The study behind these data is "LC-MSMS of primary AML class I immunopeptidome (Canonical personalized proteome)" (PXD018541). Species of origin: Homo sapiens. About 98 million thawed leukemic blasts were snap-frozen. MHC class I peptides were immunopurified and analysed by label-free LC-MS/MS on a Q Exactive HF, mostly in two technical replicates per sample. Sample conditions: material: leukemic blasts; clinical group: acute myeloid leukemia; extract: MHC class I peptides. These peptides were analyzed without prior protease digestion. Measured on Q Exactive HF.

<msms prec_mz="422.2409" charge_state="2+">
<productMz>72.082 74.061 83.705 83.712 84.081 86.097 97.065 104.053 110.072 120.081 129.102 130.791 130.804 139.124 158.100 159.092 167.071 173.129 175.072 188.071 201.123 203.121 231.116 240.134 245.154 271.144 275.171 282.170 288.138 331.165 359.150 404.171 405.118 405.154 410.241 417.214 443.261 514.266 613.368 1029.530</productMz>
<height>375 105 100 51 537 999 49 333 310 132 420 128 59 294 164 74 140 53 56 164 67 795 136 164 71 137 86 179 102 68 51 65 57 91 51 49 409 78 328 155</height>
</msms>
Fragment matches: 86.097 (imm. L/I), 203.121 (a2), 84.081 (imm. K-NH3), 129.102 (y1-H2O), 443.261 (y5), 72.082 (imm. V), 104.053 (imm. M), 613.368 (y7), 240.134 (PAA internal), 231.116 (b2), 288.138 (b3), 275.171 (y3)
Proposed sequence: MVGLPAAGK
How sure: near certain
Not ruled out: none
Mods: none
Formula: C37H66N10O10S
Calculated mass: 842.4684 Da
Mass error: -1.4 ppm
Explained intensity: 61%
Cleavages seen: 4 of 8
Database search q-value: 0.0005
Organism: Homo sapiens
Observed mass: 842.467 Da